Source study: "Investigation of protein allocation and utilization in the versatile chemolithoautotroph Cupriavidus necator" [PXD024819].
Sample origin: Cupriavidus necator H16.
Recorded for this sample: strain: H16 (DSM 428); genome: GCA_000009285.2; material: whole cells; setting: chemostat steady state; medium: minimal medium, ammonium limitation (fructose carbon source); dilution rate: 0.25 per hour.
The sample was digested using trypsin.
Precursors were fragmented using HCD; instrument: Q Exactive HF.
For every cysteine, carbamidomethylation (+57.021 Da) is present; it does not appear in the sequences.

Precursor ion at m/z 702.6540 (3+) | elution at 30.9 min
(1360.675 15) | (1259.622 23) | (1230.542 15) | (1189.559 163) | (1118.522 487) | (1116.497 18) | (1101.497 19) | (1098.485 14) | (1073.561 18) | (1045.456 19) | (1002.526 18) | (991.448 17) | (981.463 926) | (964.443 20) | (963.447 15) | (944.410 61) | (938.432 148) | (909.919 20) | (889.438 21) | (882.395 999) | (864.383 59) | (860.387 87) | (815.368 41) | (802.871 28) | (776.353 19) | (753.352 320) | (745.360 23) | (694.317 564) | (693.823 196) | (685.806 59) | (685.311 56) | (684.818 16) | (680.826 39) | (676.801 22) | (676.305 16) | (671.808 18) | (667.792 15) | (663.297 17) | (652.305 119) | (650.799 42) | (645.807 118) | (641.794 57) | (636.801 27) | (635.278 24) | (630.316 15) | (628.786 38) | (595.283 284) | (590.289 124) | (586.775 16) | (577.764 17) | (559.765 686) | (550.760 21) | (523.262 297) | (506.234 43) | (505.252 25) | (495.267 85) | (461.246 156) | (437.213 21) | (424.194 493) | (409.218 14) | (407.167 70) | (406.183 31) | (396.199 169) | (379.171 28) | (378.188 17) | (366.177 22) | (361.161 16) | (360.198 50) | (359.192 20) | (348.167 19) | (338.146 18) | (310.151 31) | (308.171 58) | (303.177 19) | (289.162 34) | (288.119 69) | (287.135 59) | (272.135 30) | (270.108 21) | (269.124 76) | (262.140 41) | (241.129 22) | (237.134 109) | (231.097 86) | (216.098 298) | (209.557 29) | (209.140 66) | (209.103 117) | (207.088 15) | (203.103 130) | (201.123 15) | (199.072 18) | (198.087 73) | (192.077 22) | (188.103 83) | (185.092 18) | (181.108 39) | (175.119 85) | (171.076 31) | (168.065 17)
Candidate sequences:
1) TEGVDDETGEALIQRDDDK, good
Calculated monoisotopic mass: 2104.9397 Da; Mass error: +0.2 ppm; Bonds covered: 12 of 18; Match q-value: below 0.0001; Protein's organism: Cupriavidus necator; Measured neutral mass: 2104.940 Da; Order taken from the database: T1-E2, G9-E10, Q14-D17, D18-K19
Identified fragments: y2 (262.140), y6 (776.353), y7 (889.438), y8 (1002.526), y9 (1073.561), y11 (1259.622), y11²⁺ (630.316), y12 (1360.675), y13²⁺ (745.360), y14²⁺ (802.871), y15²⁺ (860.387), y16²⁺ (909.919), y17²⁺ (938.432), b2 (231.097), b3 (288.119), b3-H2O (270.108), a2 (203.103)